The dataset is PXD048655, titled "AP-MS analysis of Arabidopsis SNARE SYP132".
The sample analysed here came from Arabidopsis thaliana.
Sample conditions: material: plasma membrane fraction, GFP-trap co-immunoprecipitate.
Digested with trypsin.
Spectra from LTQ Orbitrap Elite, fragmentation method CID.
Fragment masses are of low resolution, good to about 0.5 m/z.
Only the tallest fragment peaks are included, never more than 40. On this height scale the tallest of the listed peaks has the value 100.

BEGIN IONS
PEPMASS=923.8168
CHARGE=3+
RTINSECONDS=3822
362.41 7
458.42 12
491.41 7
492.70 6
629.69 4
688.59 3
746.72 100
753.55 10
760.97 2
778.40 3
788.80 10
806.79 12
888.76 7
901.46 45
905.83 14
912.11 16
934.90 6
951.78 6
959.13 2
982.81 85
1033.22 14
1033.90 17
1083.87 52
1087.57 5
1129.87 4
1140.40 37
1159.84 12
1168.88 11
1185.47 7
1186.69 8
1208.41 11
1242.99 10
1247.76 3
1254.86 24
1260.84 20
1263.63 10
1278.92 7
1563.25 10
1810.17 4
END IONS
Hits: {"NEW[Trp->Kynurenin]GLTTYPLVPGHEIVGVVTEVGAK": "about even"}
Observed mass: 2768.429 Da
Peak identities:
- b4, 491.41
- y15^2+, 746.72
- b7, 806.79
- y18^2+, 901.46
- b8-H2O, 951.78
- y19^2+, 982.81
- y20^2+, 1033.22
- y21^2+ or b20^2+, 1083.87
- y22^2+, 1140.40
- y23-H2O^2+, 1159.84
- y23^2+, 1168.88
- y24-H2O^2+, 1254.86
- b11-H2O, 1260.84
- y24^2+, 1263.63
- b11, 1278.92